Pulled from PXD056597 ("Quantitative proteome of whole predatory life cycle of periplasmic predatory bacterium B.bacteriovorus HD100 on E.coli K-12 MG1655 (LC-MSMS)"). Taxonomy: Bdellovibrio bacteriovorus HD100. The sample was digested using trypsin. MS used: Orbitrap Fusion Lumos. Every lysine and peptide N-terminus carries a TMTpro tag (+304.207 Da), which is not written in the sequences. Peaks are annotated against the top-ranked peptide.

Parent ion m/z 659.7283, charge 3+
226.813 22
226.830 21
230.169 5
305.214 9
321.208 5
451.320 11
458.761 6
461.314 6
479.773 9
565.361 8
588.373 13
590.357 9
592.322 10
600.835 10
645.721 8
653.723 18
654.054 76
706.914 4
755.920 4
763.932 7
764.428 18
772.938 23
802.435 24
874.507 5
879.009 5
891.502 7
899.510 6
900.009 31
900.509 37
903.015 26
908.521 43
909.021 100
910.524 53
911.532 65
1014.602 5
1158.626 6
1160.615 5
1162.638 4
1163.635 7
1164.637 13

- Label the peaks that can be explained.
  305.214 [intact tag]; 451.320 [y1]; 461.314 [b1]; 479.773 [b5++]; 565.361 [y2]; 588.373 [y7++]; 590.357 [b2]; 592.322 [b7-NH3++]; 600.835 [b7++]; 653.723 [prec-H2O+++]; 654.054 [prec-NH3+++]; 706.914 [b9++]; 763.932 [b10++]; 802.435 [b4]

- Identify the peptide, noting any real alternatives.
    REPDRIEIVNK | 0.99

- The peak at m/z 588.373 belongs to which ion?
  m/z 588.373 corresponds to y7++, i.e. the last 7 residues (RIEIVNK), charge 2+.

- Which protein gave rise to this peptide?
  Uncharacterized protein (Bd2680, Q6MJT8), residues 983 to 993.

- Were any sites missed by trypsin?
  It contains 2, located after R1 and R5.